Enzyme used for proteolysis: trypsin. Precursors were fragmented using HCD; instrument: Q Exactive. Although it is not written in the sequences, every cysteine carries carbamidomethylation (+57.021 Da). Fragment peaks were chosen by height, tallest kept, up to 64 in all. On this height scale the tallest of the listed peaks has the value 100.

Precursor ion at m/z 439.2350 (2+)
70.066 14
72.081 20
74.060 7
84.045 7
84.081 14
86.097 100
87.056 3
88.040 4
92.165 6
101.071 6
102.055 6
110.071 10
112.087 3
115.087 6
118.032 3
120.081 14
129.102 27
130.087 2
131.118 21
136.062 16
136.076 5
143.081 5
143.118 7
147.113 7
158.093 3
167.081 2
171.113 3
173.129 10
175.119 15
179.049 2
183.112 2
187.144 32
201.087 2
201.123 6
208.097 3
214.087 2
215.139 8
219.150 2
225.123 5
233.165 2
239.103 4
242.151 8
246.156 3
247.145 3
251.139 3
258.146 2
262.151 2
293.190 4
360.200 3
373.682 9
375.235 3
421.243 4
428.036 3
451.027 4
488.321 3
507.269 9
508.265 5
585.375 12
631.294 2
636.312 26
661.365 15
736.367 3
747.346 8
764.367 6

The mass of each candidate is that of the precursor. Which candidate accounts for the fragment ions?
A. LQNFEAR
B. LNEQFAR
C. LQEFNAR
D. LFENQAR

The peptide is LQEFNAR (C). Matched b and y ions by option: 5 for A, 3 for B, 7 for C and 3 for D.

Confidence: 99%
Peak identities: 84.05 = Imm-E-H2O, 86.10 = Imm-L/I, 87.06 = Imm-N, 101.07 = Imm-Q, 102.06 = Imm-E, 112.09 = Imm-R-NH3, 120.08 = Imm-F, 158.09 = y1-NH3, 175.12 = y1, 225.12 = b2-NH3, 242.15 = b2, 246.16 = y2, 360.20 = y3, 373.68 = y6-H2O^2+, 507.27 = y4, 636.31 = y5, 747.35 = y6-NH3, 764.37 = y6